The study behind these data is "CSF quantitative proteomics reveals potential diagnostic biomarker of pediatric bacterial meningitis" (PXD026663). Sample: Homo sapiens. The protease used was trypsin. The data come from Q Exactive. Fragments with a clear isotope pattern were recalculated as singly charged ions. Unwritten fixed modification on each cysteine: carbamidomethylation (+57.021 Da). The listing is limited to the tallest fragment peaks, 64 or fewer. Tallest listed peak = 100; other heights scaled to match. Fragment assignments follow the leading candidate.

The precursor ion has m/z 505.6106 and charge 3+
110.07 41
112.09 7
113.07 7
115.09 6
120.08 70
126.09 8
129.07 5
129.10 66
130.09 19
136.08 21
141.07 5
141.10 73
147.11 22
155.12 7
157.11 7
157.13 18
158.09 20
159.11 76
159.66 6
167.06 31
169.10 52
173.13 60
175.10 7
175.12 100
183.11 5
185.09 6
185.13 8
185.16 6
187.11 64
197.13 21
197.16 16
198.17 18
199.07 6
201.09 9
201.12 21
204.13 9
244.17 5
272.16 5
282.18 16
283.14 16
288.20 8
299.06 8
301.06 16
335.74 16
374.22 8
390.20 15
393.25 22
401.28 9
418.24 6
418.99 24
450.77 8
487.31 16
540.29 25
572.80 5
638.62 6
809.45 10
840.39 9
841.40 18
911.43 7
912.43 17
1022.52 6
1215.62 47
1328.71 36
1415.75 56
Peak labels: 175.12 is y1 | 288.20 is y2 | 401.28 is y3 | 335.74 is y5^2 | 393.25 is y6^2 | 450.77 is y7^2 | 572.80 is y9^2 | 1215.62 is y10 | 1328.71 is y11 | 1415.75 is y12 | 187.11 is b2 | 157.11 is y1-H2O | 158.09 is y1-NH3 | 169.10 is b2-H2O | 282.18 is b3-H2O | 159.11 is a2 | 272.16 is int SLA | 112.09 is imm(R-NH3)
Hits:
* VSLAEDDDRLIIR [very strong]
PTMs: none; Formula: C64H111N19O23; Calculated mass: 1513.8100 Da; Error: -0.0 ppm; Matched intensity: 41%; Backbone bonds with an ion: 10 of 12; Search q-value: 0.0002; Neutral mass: 1513.810 Da